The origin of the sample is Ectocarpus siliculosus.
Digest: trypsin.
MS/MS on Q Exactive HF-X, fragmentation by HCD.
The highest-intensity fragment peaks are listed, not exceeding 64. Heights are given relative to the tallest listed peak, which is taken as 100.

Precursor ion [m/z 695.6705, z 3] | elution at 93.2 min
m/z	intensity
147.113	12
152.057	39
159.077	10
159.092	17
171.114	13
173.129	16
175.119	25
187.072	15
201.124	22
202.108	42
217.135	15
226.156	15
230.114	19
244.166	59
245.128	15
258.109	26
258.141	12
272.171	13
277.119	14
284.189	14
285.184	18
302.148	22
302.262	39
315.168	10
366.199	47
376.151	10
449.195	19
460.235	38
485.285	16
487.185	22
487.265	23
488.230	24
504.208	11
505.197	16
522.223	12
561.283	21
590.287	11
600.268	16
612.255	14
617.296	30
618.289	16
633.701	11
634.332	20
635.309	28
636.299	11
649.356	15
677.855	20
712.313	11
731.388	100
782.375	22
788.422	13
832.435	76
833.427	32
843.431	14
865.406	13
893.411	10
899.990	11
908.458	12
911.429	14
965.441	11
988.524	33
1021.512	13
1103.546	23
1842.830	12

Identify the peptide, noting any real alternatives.
  QEYTLFEADGVTPFGWPK	0.99

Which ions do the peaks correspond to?
147.113 y1 +K, 244.166 y2 +P, 487.265 y4 +GW, 634.332 y5 +F, 731.388 y6 +P, 366.199 y6++, 832.435 y7 +T, 988.524 y9 +GV, 1103.546 y10 +D, 258.109 b2 +QE, 522.223 b4 +YT, 635.309 b5 +L, 782.375 b6 +F, 911.429 b7 +E, 226.156 y2-H2O, 504.208 b4-H2O, 505.197 b4-NH3, 617.296 b5-H2O, 893.411 b7-H2O, 965.441 b8-NH3, 230.114 a2, 159.077 internal AD-CO, 173.129 internal VT-CO, 187.072 internal AD, 201.124 internal VT, 217.135 internal PF-CO, 245.128 internal PF, 277.119 internal FE, 302.148 internal PFG, 488.230 internal PFGW, 159.092 W immonium

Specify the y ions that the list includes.
y1, y2, y4, y5, y6, y7, y9 and y10.

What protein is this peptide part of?
Glutamine synthetase (Esi_0188_0004, D7FPA6), residues 140 to 157; the same sequence is also encoded elsewhere (other genes: 1).

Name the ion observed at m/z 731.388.
That's y6 at m/z 731.388, in other words the last 6 residues (PFGWPK), charge 1+.